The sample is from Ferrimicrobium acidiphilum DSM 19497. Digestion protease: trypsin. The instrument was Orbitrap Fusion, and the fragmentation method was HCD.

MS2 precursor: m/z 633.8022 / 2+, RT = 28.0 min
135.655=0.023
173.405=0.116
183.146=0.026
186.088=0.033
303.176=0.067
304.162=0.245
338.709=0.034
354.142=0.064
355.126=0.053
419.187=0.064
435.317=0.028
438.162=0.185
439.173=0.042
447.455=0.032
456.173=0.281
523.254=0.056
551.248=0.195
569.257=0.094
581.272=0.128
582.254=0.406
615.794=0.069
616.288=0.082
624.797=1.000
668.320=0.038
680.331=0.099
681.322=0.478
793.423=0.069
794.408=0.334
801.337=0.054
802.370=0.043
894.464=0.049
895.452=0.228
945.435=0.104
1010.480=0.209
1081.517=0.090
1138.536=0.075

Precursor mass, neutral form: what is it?
1265.590 Da = 2 × (m/z − 1.00728).

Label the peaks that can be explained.
304.162 (y2 +Q(deam)R), 419.187 (y3 +D), 582.254 (y4 +Y), 681.322 (y5 +V), 794.408 (y6 +L), 895.452 (y7 +T), 1010.480 (y8 +D), 1081.517 (y9 +A), 1138.536 (y10 +G), 186.088 (b2 +QG), 354.142 (b4-H2O), 355.126 (b4-NH3), 456.173 (b5-NH3), 569.257 (b6-NH3), 668.320 (b7-NH3), 945.435 (b9-H2O), 624.797 (parent-H2O 2+)

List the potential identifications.
QGADTLVYDQ(deam)R
Reliability: 0.99

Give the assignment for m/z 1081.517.
The signal at m/z 1081.517 is annotated y9: the last 9 residues (ADTLVYDQR), charge 1+.